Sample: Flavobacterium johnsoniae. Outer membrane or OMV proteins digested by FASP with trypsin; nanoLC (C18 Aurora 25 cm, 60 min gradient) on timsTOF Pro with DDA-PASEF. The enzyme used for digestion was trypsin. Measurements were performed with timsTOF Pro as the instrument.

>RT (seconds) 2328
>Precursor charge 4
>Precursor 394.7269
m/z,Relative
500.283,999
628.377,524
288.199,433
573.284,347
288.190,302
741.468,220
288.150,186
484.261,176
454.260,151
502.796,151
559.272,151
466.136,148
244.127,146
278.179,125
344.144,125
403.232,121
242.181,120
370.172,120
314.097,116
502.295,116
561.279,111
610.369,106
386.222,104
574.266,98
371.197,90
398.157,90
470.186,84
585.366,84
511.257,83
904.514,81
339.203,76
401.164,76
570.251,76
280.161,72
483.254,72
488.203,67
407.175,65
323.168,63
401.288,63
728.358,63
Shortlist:
  IKDTDVYIKPDIR (prob. 99%)
Chemical formula: C71H118N18O22 | Error: +7.4 ppm | Matched intensity: 55% | Neutral mass: 1574.878 Da | Stretches of unproven order: I1-K2, D3-D5, I12-R13
Annotation: 242.181 is b2, 244.127 is KD internal, 288.199 is y2, 339.203 is b3-H2O, 403.232 is y3, 454.260 is IKPD internal, 483.254 is y4-NH3, 500.283 is y4, 502.295 is y8^2, 573.284 is b5, 610.369 is y5-H2O, 628.377 is y5, 741.468 is y6, 904.514 is y7